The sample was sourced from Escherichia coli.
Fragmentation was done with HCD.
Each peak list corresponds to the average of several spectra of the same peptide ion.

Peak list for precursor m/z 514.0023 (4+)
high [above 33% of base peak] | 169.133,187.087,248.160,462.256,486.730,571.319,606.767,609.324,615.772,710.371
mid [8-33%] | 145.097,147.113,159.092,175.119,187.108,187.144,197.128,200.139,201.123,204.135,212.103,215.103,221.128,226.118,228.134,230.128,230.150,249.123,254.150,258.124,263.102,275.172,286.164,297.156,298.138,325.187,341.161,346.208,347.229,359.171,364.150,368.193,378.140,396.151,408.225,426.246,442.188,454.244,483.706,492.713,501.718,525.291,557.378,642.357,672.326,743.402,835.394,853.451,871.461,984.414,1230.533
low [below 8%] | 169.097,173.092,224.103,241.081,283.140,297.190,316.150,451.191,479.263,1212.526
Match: EEHYRADTLDITFDVTK
Reliability: 99%
PTMs: none | Calculated monoisotopic mass: 2051.9800 Da | Intensity explained: 40% | Bonds covered: 10 of 16 | Protein: Glutamate synthase [NADPH] large chain (gltB, P09831) | Protein positions: 570-586 | Organism: Escherichia coli
Peak identities:
609.324: y5
606.767: b10-H2O^2
248.160: y2
615.772: b10^2
462.256: y4
710.371: y6
1230.533: b10
347.229: y3
147.113: y1
492.713: b8-H2O^2
442.188: b7-H2O^2
378.140: b3-H2O
364.150: int TFD
501.718: b8^2
230.150: y2-H2O
298.138: int DVT-H2O
396.151: b3
984.414: b8-H2O
316.150: int DVT
451.191: b7^2
1212.526: b10-H2O
241.081: b2-H2O